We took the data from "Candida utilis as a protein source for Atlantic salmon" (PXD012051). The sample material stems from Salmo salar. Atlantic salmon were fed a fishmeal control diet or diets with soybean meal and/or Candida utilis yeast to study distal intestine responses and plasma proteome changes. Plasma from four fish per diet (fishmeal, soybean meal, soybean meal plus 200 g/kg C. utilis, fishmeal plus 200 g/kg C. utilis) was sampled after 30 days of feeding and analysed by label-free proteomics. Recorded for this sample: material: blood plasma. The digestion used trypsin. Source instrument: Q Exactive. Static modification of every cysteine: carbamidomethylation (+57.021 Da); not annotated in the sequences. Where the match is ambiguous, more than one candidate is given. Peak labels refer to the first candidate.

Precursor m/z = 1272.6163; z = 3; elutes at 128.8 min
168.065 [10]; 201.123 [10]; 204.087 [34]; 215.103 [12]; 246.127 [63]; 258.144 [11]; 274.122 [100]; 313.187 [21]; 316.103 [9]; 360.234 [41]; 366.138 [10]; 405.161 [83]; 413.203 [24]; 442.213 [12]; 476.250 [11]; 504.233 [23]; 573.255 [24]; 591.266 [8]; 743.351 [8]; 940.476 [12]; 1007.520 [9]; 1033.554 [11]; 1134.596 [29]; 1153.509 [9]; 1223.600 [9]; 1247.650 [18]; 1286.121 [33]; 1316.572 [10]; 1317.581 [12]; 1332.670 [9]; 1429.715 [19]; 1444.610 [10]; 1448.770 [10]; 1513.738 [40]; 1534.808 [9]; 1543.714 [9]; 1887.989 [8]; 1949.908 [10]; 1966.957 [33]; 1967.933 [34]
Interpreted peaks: y3 (360.234); y10 (1153.509); y11 (1316.572); y12 (1444.610); y13 (1543.714); y17 (1966.957); b2 (274.122); b3 (405.161); b4 (504.233); b5 (591.266); y17-17 (1949.908); b5-18 (573.255); a2 (246.127); int(VT) (201.123); int(NVV) (313.187); int(PSLD) (413.203); y11 13C (1317.581)
Top candidate: CIMVSVTPAPSLDYTLTPLNVVQYSSCLCAN[Deamidated]GRK
Probability correct: 90%
Also possible: nothing close
Mods: deamidation on N31
Bonds covered: 10 of 33
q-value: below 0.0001
Organism: Salmo salar
Observed mass: 3814.827 Da